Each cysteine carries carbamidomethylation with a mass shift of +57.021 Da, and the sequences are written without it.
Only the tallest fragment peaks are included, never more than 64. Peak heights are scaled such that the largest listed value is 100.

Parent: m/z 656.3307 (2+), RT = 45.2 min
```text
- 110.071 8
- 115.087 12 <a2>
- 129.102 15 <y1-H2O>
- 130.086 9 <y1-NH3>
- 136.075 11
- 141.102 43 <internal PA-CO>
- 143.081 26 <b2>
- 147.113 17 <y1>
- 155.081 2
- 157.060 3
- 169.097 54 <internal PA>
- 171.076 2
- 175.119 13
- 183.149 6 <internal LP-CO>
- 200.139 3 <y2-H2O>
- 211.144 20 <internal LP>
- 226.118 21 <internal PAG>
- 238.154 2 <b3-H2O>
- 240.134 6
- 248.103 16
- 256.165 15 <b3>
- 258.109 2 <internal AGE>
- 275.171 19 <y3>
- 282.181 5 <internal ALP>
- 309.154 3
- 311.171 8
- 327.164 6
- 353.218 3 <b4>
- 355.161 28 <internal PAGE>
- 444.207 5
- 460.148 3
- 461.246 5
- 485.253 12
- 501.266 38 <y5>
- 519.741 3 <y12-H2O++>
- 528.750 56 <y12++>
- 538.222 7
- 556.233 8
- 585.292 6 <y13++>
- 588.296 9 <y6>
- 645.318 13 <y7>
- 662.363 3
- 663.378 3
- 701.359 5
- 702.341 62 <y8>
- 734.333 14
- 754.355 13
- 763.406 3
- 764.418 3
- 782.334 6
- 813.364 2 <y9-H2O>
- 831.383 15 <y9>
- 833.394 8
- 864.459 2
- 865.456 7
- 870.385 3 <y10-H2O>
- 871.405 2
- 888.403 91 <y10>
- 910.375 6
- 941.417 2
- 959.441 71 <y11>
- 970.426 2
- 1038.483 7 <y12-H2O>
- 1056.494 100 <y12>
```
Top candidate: AALPAGEGGSPEGAK
Confidence in the match: 99%
Formula: C55H90N16O21; Calculated mass: 1310.6466 Da; Precursor error: +0.2 ppm; Matched intensity: 80%; Bonds covered: 11 of 14; Neutral mass: 1310.647 Da; Order not shown by the fragments: P11-E12, G13-A14

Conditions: The sample under study is from Mus musculus. Sample conditions: material: whole brain lysate immunoprecipitate; treatment: anti-Gαo IP, GDP; dose: 100 µM nucleotide; extract: gel plug in-gel tryptic digest. The proteins were cleaved with trypsin. Acquisition instrument: Q Exactive Plus.